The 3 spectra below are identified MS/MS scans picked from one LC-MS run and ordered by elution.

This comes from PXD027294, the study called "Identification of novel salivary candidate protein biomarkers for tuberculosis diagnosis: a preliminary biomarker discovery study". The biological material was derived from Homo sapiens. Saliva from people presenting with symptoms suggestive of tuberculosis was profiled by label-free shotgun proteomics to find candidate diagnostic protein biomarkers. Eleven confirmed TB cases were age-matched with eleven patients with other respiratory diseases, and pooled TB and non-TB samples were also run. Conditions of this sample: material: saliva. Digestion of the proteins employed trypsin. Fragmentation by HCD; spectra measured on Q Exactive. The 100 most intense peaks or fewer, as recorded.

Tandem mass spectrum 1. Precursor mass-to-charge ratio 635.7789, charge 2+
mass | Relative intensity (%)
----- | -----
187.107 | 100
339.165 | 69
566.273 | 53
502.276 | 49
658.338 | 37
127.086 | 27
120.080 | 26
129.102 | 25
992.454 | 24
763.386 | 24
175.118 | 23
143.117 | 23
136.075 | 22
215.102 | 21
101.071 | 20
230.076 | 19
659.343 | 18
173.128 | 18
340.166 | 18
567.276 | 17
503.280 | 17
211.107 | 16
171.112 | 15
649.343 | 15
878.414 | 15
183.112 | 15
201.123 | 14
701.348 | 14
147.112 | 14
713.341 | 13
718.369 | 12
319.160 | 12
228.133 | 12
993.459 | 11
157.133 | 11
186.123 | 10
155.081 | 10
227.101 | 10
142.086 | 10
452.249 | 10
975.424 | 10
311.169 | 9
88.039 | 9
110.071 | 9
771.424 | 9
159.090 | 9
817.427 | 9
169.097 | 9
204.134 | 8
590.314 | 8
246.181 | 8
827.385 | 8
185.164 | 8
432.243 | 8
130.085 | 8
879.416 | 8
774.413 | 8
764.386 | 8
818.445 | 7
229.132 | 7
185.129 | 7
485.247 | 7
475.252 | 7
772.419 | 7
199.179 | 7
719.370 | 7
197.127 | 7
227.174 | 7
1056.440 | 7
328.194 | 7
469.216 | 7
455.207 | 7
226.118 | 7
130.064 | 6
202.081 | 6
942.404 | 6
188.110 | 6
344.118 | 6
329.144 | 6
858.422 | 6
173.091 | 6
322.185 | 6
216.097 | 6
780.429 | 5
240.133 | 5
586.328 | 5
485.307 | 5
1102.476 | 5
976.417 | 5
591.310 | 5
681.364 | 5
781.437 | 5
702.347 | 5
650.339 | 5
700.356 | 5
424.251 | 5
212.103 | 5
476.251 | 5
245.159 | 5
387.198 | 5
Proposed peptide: DVNDNFPM[Oxidation]FR (prob. 0.99)
Peak annotations:
mz,ion
88.039,a1
120.080,F immonium
175.118,y1
187.107,a2
188.110,a2 isotope
215.102,b2
322.185,y2
329.144,b3
344.118,internal-NDN
469.216,y3
502.276,y4-CH4SO
503.280,y4-CH4SO isotope
566.273,y4
567.276,y4 isotope
649.343,y5-CH4SO
713.341,y5
763.386,y6-CH4SO
764.386,y6-CH4SO isotope
827.385,y6
878.414,y7-CH4SO
879.416,y7-CH4SO isotope
942.404,y7
992.454,y8-CH4SO
993.459,y8-CH4SO isotope
1056.440,y8

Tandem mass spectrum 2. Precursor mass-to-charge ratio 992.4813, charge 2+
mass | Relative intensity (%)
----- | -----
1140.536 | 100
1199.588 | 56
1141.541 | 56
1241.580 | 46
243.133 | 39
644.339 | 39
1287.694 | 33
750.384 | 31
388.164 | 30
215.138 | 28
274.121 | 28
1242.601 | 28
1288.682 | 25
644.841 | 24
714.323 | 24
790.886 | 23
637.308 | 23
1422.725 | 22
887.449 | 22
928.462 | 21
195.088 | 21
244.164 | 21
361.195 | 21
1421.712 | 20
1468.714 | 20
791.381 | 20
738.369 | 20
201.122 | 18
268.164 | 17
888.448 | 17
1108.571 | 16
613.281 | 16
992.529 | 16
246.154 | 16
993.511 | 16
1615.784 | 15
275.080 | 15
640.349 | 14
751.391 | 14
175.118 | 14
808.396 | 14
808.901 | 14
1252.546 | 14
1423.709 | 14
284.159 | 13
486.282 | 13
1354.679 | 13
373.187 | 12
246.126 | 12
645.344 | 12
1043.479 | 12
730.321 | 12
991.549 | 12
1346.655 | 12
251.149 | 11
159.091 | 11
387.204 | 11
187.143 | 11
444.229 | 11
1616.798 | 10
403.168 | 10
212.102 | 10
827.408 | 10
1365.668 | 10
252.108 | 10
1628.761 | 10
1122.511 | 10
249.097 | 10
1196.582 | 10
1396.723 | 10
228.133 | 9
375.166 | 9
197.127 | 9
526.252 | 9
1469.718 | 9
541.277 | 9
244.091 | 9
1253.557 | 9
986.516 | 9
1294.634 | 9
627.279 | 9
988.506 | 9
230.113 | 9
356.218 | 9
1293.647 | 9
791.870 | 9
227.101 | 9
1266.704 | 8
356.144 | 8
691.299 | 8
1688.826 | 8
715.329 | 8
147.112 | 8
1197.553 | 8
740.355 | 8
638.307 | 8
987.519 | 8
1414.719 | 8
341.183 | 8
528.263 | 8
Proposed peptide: LEIC[Carbamidomethyl]NLTPDTLTSDTYK (prob. 0.99)
Peak annotations:
mz,ion
147.112,y1
215.138,a2
243.133,b2
356.218,b3
388.164,internal-IC[Carbamidomethyl]N
526.252,y4
528.263,internal-PDTLT
613.281,y5
714.323,y6
715.329,y6 isotope
827.408,y7
928.462,y8
1043.479,y9
1122.511,y10-H2O
1140.536,y10
1141.541,y10 isotope
1241.580,y11
1354.679,y12
1468.714,y13
1469.718,y13 isotope
1628.761,y14

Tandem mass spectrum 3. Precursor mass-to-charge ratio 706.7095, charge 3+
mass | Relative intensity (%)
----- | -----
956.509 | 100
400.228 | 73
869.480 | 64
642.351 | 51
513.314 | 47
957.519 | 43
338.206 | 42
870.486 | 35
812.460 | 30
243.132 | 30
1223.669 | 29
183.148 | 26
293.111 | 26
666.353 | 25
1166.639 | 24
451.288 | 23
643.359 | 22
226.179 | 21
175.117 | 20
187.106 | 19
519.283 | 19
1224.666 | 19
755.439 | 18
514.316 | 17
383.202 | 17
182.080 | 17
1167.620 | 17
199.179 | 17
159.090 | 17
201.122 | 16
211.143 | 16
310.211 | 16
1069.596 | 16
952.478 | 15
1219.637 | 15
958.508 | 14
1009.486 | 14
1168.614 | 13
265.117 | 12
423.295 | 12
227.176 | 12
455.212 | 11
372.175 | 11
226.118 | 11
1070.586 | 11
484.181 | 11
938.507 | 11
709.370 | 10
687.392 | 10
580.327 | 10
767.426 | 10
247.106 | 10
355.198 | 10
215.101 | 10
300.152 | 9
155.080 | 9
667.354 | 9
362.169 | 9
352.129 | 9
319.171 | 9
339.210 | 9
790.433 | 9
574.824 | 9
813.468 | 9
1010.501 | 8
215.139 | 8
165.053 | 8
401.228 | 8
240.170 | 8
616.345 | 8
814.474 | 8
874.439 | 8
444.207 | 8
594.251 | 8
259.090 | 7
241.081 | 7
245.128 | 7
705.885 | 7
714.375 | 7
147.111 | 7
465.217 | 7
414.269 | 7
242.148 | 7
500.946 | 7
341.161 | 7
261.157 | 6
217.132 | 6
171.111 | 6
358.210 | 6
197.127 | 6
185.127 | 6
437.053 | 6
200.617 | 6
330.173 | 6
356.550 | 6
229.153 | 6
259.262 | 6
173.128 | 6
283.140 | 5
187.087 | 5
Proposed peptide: [Gln->pyro-Glu]-QLLLEEWGPLSGGLELPQR (prob. 0.99)
Peak annotations:
mz,ion
155.080,internal-GP
159.090,W immonium
171.111,internal-GL
173.128,internal-LS-CO
175.117,y1
183.148,internal-PL-CO
197.127,a2
199.179,internal-LL-CO
200.617,y3^2+
201.122,internal-LS
211.143,internal-PL
215.139,internal-LE-CO
226.118,internal-PQ
227.176,internal-LL
241.081,internal-EE-H2O
243.132,internal-LE
259.090,internal-EE
300.152,internal-GLE
310.211,a3
338.206,b3
339.210,b3 isotope
341.161,internal-WGP
355.198,internal-GPLS
372.175,internal-LEE
383.202,y3-NH3
400.228,y3
401.228,y3 isotope
423.295,a4
451.288,b4
513.314,y4
514.316,y4 isotope
574.824,y11-H2O^2+
580.327,b5
642.351,y5
643.359,y5 isotope
709.370,b6
755.439,y6
812.460,y7
813.468,y7 isotope
814.474,y7 2nd isotope
869.480,y8
870.486,y8 isotope
938.507,y9-H2O
952.478,b8
956.509,y9
957.519,y9 isotope
1069.596,y10
1166.639,y11
1223.669,y12
1224.666,y12 isotope